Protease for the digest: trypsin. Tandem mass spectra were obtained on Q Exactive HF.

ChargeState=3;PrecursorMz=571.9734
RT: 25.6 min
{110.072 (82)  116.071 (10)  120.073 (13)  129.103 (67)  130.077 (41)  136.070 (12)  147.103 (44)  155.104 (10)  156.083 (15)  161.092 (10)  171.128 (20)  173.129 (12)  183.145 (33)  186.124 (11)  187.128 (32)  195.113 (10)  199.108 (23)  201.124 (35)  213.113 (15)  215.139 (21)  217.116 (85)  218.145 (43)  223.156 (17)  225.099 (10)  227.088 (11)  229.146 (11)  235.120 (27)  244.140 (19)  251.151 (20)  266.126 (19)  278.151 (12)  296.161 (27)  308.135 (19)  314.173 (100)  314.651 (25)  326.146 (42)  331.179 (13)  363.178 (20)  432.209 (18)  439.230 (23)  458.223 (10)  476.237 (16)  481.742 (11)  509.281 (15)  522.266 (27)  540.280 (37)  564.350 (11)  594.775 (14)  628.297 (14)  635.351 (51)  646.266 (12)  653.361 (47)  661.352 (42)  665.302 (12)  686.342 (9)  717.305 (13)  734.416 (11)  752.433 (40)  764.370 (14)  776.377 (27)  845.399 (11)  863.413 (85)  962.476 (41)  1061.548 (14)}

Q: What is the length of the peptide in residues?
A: 16 residues long.

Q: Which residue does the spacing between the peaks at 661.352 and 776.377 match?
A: Spacing 115.025 -> aspartate (D), residue mass 115.027.

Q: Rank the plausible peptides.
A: TSHITIVVSDGKEEAK
Reliability: 99%

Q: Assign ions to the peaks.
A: 110.072 = Imm-H; 129.103 = y(1)-18; 161.092 = a(2); 186.124 = internal-GK; 201.124 = y(2)-17; 215.139 = internal-IT; 223.156 = internal-HI-28; 225.099 = internal-SH; 251.151 = internal-HI; 308.135 = b(3)-18; 326.146 = b(3); 331.179 = y(6)(2+); 432.209 = y(8)(2+); 439.230 = b(4); 458.223 = y(4)-18; 476.237 = y(4); 481.742 = y(9)(2+); 509.281 = y(14)(3+); 522.266 = b(5)-18; 540.280 = b(5); 635.351 = b(6)-18; 653.361 = b(6); 661.352 = y(6); 734.416 = b(7)-18; 752.433 = b(7); 776.377 = y(7); 845.399 = y(8)-18; 863.413 = y(8); 962.476 = y(9); 1061.548 = y(10)